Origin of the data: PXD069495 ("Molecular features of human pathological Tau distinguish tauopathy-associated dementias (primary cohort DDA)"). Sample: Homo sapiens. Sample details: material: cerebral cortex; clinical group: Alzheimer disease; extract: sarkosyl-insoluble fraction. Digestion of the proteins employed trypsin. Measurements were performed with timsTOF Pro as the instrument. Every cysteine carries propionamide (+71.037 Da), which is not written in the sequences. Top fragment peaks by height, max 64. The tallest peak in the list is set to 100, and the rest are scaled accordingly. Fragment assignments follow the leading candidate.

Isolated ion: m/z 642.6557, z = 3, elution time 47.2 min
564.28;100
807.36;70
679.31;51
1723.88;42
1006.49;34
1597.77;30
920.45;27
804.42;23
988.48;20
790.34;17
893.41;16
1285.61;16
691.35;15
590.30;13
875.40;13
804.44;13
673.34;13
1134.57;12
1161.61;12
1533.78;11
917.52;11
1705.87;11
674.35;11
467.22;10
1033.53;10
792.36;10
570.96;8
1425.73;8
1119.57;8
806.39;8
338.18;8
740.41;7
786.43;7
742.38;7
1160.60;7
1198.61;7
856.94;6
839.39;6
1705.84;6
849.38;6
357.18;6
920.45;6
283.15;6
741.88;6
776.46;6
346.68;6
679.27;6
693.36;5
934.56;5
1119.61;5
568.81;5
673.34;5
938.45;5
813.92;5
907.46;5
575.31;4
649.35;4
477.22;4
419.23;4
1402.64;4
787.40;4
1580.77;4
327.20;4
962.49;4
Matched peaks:
338.18: y2 +YR
467.22: y3 +E
564.28: y4 +P
679.31: y5 +D
807.36: y6 +Q
920.45: y7 +I
1033.53: y8 +I
1134.57: y9 +T
813.92: y13²⁺
1723.88: y14 +P
679.27: b6
792.36: b7 +L
893.41: b8 +T
1006.49: b9 +I
1119.57: b10 +I
790.34: y6-NH3
1705.87: y14-H2O
875.40: b8-H2O
988.48: b9-H2O
357.18: IQD internal
477.22: PNQH internal
590.30: PNQHL internal
691.35: PNQHLT internal
Candidate sequences:
#1 SDPNQHLTIIQDPEYR (99%)
Formula: C83H128N24O29
Error: +9.0 ppm
Intensity explained: 61%
Bonds covered: 11 of 15
Neutral mass: 1924.945 Da
Order not shown by the fragments: S1-D2, N4-H6, Y15-R16